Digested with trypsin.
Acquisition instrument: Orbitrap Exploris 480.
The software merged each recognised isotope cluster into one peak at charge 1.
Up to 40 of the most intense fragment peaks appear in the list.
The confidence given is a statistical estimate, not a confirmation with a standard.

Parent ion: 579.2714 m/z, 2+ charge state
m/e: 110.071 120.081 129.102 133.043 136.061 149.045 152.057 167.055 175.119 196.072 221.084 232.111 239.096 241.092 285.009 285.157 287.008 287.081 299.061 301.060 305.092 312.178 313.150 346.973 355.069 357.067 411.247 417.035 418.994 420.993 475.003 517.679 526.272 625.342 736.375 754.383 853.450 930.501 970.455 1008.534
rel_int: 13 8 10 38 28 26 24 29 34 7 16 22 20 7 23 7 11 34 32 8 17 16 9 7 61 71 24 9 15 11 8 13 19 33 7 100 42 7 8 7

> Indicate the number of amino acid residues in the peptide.
Residues: 10.

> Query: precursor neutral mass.
1156.528 Da, i.e. (m/z − 1.00728) × 2.

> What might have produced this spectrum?
GSC[Carbamidomethyl]VEVDVHR
Certainty: 99%

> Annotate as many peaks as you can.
{"175.119": "y1", "312.178": "y2", "411.247": "y3", "526.272": "y4", "625.342": "y5", "754.383": "y6", "853.450": "y7", "305.092": "b3", "736.375": "y6-H2O", "287.081": "b3-H2O", "110.071": "immonium H", "133.043": "immonium C(cam)"}

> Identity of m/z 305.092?
For m/z 305.092, the assignment is b3: the first 3 residues (GSC), charge 1+.